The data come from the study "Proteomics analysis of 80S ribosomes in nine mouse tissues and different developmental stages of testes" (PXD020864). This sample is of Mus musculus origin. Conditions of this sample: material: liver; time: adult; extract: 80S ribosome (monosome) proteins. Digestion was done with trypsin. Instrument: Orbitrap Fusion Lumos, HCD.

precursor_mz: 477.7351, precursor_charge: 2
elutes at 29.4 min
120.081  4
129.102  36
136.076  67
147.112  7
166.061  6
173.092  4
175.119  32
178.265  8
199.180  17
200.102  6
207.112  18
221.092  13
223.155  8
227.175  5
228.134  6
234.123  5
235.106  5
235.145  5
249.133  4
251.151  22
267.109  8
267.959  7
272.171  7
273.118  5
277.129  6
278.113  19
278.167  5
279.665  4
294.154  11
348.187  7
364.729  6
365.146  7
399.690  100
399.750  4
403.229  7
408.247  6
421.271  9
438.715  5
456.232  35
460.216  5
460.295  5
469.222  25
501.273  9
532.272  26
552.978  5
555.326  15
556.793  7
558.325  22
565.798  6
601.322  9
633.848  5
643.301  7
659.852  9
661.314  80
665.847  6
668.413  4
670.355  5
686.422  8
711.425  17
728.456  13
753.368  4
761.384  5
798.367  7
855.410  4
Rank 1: (carb)-LHEEIDR
ID confidence: highly likely
Other possibilities: none
Modified residues: carbamylation on the N-terminus; Intensity explained: 40%; Cleavages seen: 5 of 6; Protein match: Cytochrome P450 2E1 (Cyp2e1, Q05421); Observed mass: 953.456 Da
Fragment annotation: a1 (129.102), y1 (175.119), y2-NH3 (273.118), b2 (294.154), y6++ (399.690), y3 (403.229), precursor-NH3++ (469.222), y4 (532.272), y5-H2O (643.301), y5 (661.314), y6 (798.367)